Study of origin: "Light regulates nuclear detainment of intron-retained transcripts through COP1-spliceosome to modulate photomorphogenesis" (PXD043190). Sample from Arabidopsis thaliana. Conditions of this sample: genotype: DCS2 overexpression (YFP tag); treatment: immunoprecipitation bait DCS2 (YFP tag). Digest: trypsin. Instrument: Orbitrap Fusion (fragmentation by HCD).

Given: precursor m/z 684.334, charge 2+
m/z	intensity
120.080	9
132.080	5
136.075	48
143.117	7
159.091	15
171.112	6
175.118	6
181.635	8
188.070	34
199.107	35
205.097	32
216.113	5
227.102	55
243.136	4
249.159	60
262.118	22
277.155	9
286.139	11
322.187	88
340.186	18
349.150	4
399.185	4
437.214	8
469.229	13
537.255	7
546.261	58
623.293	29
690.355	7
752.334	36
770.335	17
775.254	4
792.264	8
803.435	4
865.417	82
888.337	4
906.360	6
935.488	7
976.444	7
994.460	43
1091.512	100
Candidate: IYPELEWDFR - leaning, 75%; else LYPELEWDFR - doubtful, 20%
Leucine and isoleucine cannot be told apart here.
Interpreted peaks (first sequence):
y8	1091.512
y2	322.187
y6	865.417
a2	249.159
y8(2+)	546.261
internal-PE	227.102
imm Y	136.075
y7	994.460
y5	752.334
internal-PE-CO	199.107
y4	623.293
internal-PEL	340.186
internal-PELEWD	770.335
imm W	159.091
internal-PELE	469.229
b2	277.155
imm F	120.080
y3	437.214
y7-H2O	976.444
y8-H2O(2+)	537.255
y1	175.118